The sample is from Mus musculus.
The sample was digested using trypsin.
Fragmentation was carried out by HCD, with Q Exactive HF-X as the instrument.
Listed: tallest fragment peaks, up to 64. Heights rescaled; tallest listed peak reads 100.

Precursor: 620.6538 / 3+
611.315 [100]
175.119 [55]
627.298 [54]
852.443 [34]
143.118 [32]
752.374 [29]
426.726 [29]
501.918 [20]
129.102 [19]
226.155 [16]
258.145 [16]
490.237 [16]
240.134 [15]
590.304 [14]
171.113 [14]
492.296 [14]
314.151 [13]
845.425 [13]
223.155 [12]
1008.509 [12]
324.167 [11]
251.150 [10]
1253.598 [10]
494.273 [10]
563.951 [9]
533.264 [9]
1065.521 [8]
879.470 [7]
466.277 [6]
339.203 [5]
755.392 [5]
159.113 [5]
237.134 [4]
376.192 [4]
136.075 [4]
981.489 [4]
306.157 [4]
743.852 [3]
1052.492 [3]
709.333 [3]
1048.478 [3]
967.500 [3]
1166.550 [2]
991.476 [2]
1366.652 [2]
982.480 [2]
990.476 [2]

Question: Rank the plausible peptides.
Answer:
1. GISVHISNAEPKHNSNR [99%]

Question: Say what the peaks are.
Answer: 143.118 -> a2, 171.113 -> b2, 175.119 -> y1, 223.155 -> int HI-CO, 226.155 -> int PK, 237.134 -> int VH, 240.134 -> b3-H2O, 251.150 -> int HI, 258.145 -> b3, 306.157 -> int SVH-H2O, 314.151 -> y5++, 324.167 -> int SVH, 339.203 -> b4-H2O, 376.192 -> y3, 426.726 -> y7++, 466.277 -> a5, 490.237 -> y4, 494.273 -> b5, 563.951 -> y15+++, 627.298 -> y5, 752.374 -> y13++, 755.392 -> y6, 845.425 -> y15++, 852.443 -> y7, 879.470 -> b9, 981.489 -> y8, 991.476 -> b10-NH3, 1008.509 -> b10, 1253.598 -> y11